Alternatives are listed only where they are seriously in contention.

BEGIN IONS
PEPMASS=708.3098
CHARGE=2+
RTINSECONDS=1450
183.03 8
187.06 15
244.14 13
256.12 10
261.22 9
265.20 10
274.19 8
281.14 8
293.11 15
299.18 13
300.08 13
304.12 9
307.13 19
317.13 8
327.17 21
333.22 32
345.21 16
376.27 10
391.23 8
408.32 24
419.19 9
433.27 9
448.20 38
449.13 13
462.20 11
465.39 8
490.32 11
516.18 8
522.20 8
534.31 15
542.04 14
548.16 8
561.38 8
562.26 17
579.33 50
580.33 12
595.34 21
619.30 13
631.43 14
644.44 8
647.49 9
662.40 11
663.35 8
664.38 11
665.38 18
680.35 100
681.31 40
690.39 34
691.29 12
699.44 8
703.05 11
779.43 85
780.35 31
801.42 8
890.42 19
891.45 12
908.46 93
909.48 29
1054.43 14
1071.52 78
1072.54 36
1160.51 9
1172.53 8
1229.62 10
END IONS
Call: ADGTYEVTGNTC[Carbamidomethyl]K
Est. probability: 99%
Error: +1.1 ppm | Backbone bonds with an ion: 10 of 12 | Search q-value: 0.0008 | Measured neutral mass: 1414.605 Da
Fragment annotation:
187.06 b2
244.14 b3
307.13 y2
317.13 a4
327.17 b4-H2O
345.21 b4
391.23 y3-NH3
408.32 y3
490.32 b5-H2O
522.20 y4
562.26 y5-NH3
579.33 y5
580.33 y5 M+1
619.30 b6-H2O
680.35 y6
681.31 y6 M+1
699.44 p-H2O²⁺
779.43 y7
780.35 y7 M+1
890.42 y8-H2O
908.46 y8
909.48 y8 M+1
1071.52 y9
1072.54 y9 M+1
1172.53 y10
1229.62 y11

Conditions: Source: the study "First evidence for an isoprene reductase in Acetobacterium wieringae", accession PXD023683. Recorded for this sample: organism: enrichment culture (Acetobacterium wieringae and Comamonas sp.); material: cells; medium: H2/bicarbonate minimal medium; treatment: isoprene; time: 10 days. The sample was digested using trypsin. These are HCD spectra acquired on Orbitrap Fusion Lumos. Low-resolution MS/MS; allow 0.5 m/z on fragment masses.